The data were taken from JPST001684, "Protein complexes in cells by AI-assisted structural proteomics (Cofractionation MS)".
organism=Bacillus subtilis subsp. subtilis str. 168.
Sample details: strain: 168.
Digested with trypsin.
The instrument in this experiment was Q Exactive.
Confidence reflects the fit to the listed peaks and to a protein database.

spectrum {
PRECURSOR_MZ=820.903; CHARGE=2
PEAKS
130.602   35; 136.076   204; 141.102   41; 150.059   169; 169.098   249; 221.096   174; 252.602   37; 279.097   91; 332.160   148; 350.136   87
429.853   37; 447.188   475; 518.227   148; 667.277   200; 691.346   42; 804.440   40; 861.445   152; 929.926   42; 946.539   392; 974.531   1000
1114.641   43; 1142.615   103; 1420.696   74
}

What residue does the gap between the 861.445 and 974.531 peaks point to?
Gap: 113.086 | Match: leucine or isoleucine (L/I) | Residue mass: 113.084

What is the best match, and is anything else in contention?
RYIEELGLPAYDAM
Confidence: very high
Other candidates: none in contention

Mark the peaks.
974.531 -> b8; 447.188 -> internal PAYD; 946.539 -> a8; 169.098 -> internal PA; 136.076 -> Imm-Y; 667.277 -> y6; 221.096 -> y2; 150.059 -> y1; 861.445 -> b7; 518.227 -> internal PAYDA; 332.160 -> internal PAY; 1142.615 -> b10; 279.097 -> internal YD; 350.136 -> internal AYD; 1420.696 -> b12; 691.346 -> b5; 141.102 -> internal PA-CO; 804.440 -> b6

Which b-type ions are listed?
b5, b6, b7, b8, b10 and b12.

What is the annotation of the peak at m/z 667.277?
At m/z 667.277: y6, corresponding to the last 6 residues (PAYDAM), charge 1+.